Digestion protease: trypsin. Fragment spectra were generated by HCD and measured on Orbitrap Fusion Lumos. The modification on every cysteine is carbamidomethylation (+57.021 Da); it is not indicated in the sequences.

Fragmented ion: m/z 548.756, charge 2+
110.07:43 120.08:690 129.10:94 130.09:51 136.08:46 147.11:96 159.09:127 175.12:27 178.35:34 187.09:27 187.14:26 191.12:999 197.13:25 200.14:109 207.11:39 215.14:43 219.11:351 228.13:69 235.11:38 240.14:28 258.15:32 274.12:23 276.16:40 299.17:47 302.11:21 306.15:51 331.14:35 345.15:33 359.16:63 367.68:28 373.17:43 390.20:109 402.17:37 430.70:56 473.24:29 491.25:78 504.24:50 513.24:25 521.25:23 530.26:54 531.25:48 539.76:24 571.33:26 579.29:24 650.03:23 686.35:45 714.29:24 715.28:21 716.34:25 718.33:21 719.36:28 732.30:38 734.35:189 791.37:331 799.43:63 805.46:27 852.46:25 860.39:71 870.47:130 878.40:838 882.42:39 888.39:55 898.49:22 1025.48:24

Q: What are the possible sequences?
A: AFSGWGTNEK, very high

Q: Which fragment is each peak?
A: y1 +K = 147.11, y2 +E = 276.16, y3 +N = 390.20, y4 +T = 491.25, y6 +WG = 734.35, y6++ = 367.68, y7 +G = 791.37, y8 +S = 878.40, y9 +F = 1025.48, y9++ = 513.24, b2 +AF = 219.11, b3 +S = 306.15, y1-H2O = 129.10, y1-NH3 = 130.09, y2-H2O = 258.15, y3-NH3 = 373.17, y5-H2O = 530.26, y6-H2O = 716.34, y6-NH3++ = 359.16, y8-H2O = 860.39, y8-H2O++ = 430.70, y9-H2O++ = 504.24, b4-H2O = 345.15, a2 = 191.12, prec-H2O++ = 539.76, internal FS-CO = 207.11, internal FS = 235.11, internal SGW = 331.14, imm(F) = 120.08, imm(W) = 159.09

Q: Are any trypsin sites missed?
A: No site was missed.